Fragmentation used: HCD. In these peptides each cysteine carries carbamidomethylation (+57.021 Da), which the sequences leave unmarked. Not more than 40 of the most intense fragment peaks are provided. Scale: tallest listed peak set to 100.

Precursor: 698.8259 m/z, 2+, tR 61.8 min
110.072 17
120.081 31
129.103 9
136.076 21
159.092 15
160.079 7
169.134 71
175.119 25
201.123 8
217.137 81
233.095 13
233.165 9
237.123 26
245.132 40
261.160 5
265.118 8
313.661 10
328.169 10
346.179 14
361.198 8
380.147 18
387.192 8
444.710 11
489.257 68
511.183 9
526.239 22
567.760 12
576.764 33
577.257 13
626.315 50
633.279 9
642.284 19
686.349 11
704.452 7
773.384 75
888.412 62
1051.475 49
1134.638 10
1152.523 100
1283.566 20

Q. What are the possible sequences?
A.
1. IMTYDFHGAWR - 0.99

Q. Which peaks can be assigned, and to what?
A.
1152.52,y9
217.14,a2
773.38,y6
489.26,y4
888.41,y7
626.32,y5
1051.48,y8
245.13,b2
576.76,y9(2+)
120.08,imm(F)
237.12,TY-28 internal
175.12,y1
526.24,y8(2+)
136.08,imm(Y)
1283.57,y10
642.28,y10(2+)
380.15,TYD internal
110.07,imm(H)
159.09,imm(W)
346.18,b3
233.10,MT internal
567.76,y9-18(2+)
444.71,y7(2+)
328.17,b3-18
313.66,y5(2+)
633.28,y10-18(2+)
511.18,MTYD internal
265.12,TY internal
387.19,y6(2+)
361.20,y2

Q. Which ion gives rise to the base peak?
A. m/z 1152.523 is assigned as y9, that is, the last 9 residues (TYDFHGAWR), charge 1+.